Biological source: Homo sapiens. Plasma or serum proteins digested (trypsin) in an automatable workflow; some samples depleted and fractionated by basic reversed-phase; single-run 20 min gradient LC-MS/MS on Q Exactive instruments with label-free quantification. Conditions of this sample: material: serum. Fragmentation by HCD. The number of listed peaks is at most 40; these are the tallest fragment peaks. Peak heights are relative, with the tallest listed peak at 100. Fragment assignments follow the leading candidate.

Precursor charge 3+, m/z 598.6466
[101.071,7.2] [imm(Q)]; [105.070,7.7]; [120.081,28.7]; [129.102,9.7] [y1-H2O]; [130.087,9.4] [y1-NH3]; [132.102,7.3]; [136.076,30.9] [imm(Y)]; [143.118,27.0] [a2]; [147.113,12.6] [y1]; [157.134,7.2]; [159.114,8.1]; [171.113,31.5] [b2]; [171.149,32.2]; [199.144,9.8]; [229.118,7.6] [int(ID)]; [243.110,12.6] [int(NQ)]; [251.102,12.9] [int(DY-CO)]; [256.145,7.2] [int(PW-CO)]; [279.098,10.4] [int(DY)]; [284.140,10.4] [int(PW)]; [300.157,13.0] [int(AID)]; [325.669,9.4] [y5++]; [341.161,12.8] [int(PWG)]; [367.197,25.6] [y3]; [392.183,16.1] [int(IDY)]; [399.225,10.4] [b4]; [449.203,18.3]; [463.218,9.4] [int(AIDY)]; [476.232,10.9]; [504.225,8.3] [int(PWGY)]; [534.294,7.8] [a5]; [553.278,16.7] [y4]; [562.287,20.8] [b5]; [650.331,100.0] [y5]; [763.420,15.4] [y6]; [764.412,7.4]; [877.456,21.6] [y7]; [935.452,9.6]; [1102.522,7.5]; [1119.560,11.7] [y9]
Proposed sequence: VAIDYINQNLPWGYK
How sure: confident, 99%
Modified residues: none
Monoisotopic mass: 1792.9148 Da
Precursor error: +1.8 ppm
Matched intensity: 76%
Cleavages seen: 10 of 14
From protein: Alpha-2-HS-glycoprotein (AHSG, P02765)
Residues: 43-57
Protein's organism: Homo sapiens
Measured neutral mass: 1792.918 Da